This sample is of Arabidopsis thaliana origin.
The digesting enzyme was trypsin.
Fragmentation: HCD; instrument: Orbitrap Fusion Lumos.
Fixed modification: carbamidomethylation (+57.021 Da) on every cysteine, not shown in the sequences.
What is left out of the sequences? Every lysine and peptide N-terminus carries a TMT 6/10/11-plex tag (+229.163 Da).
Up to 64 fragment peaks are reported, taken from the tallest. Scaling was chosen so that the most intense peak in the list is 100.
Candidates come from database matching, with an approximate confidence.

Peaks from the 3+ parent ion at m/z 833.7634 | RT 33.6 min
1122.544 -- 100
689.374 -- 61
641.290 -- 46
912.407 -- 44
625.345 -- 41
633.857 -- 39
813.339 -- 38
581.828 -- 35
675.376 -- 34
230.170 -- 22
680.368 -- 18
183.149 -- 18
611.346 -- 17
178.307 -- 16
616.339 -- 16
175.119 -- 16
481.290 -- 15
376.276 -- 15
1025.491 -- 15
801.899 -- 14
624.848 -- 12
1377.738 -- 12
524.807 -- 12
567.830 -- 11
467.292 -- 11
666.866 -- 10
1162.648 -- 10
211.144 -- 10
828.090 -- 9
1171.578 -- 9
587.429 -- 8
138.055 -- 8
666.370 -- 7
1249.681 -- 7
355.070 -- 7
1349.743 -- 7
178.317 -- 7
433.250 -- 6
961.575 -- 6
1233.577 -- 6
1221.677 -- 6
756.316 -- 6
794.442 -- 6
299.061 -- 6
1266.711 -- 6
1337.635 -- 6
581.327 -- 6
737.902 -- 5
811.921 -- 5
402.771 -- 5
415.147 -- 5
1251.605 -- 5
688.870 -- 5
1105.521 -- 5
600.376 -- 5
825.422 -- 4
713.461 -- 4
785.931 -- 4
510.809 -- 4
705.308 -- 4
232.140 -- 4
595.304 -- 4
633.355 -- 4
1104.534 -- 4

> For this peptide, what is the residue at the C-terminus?
R, arginine.

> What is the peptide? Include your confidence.
1. KSGTESNSQPIVGDSSYER 99%

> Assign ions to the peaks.
175.12 = y_1, 183.15 = int PI-CO, 211.14 = int PI, 230.17 = cleaved tag, 481.29 = b_5²⁺, 524.81 = b_6²⁺, 581.83 = b_7²⁺, 587.43 = b_1, 616.34 = b_8-H2O²⁺, 625.35 = b_8²⁺, 641.29 = y_5, 680.37 = b_9-H2O²⁺, 689.37 = b_9²⁺, 737.90 = b_10²⁺, 756.32 = y_6, 785.93 = b_11-NH3²⁺, 794.44 = b_11²⁺, 813.34 = y_7, 828.09 = precursor-NH3³⁺, 912.41 = y_8, 961.58 = b_5, 1025.49 = y_9, 1104.53 = y_10-H2O, 1105.52 = y_10-NH3, 1122.54 = y_10, 1162.65 = b_7, 1233.58 = y_11-NH3, 1249.68 = b_8, 1337.64 = y_12, 1349.74 = a_9, 1377.74 = b_9

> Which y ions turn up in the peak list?
y1, y5, y6, y7, y8, y9, y10 and y12.

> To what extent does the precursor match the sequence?
Taking 833.7624 as the calculated m/z, the error equals +1.2 ppm.

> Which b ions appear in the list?
b1, b5, b6, b7, b8, b9, b10 and b11.